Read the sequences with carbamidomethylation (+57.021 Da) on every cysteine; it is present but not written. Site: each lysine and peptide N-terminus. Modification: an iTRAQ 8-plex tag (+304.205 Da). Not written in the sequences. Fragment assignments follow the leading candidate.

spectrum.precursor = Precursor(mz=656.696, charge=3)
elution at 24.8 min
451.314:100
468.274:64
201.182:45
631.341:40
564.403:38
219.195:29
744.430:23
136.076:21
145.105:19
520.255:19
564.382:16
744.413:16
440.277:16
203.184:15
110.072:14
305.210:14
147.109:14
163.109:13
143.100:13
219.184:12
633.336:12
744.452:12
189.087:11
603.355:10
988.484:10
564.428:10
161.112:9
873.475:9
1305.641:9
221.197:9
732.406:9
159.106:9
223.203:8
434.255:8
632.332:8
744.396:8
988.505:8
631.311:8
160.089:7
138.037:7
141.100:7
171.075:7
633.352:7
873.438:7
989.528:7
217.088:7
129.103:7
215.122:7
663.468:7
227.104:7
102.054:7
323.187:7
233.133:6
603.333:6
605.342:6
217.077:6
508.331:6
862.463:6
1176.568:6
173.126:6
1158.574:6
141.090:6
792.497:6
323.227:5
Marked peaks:
102.054	immonium E
136.076	immonium Y
305.210	whole tag
440.277	y5++
451.314	y1
468.274	b1
564.403	y2
603.355	a2
631.341	b2
663.468	y3
744.430	b3
873.475	b4
988.484	b5
1158.574	b7-H2O
1176.568	b7
Peptide candidates:
- YYLEDTSEVIK - 0.99
Mods: only the fixed ones
Calculated monoisotopic mass: 1967.0713 Da
Matched intensity: 42%
Backbone bonds with an ion: 10 of 10
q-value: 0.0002
Neutral mass: 1967.066 Da
Residues the ladder does not order: none

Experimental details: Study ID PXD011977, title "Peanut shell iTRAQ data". Organism: Arachis hypogaea. Sample conditions: run type: fraction series; material: shell; extract: high-pH reversed-phase peptide fraction; itraq channels: mixed treatment conditions. Digestion enzyme: trypsin. Spectrometer: TripleTOF 5600.